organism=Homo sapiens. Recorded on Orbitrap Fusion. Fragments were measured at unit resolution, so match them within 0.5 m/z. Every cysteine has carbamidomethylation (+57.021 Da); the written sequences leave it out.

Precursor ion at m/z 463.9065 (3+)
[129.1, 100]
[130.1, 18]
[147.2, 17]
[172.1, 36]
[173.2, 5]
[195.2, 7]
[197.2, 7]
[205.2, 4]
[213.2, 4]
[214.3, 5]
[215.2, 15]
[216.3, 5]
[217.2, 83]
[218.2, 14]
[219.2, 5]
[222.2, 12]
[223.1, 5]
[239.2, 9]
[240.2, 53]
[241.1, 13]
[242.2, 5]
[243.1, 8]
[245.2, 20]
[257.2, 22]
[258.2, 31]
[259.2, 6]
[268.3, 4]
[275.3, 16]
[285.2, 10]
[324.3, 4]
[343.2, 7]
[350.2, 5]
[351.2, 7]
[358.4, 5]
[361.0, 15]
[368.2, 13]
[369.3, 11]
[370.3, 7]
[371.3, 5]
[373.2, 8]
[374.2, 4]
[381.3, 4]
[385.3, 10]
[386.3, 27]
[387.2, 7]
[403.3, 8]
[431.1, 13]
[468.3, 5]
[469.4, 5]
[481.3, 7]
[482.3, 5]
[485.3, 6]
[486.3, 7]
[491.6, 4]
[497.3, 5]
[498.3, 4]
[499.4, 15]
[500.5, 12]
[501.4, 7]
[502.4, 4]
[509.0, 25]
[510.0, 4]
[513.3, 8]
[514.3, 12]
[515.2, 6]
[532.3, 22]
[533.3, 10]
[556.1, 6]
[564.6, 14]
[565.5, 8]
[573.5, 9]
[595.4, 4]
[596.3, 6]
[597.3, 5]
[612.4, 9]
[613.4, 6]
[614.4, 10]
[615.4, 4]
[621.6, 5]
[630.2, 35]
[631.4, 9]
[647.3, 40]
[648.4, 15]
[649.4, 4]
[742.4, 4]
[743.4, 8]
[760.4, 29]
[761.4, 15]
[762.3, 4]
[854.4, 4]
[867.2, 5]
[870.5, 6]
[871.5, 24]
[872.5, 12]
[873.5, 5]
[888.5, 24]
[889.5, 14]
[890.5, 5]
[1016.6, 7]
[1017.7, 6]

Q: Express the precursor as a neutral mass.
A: First m/z − 1.00728, then × 3: 1388.698 Da.

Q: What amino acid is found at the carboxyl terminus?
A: It is lysine (K).

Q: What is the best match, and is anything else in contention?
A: CDNEEIQKILK [high, 99%]

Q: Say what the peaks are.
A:
- 129.1: y1-H2O+
- 258.2: b2-H2O+
- 147.2: y1+
- 743.4: b6-H2O+
- 381.3: b6++

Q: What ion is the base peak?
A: The m/z 129.1 peak is y1-H2O+, meaning the last residue (K), charge 1+ after loss of water.

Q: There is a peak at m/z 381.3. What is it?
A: The signal at m/z 381.3 is annotated b6++: the first 6 residues (CDNEEI), charge 2+.

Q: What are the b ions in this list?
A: b6.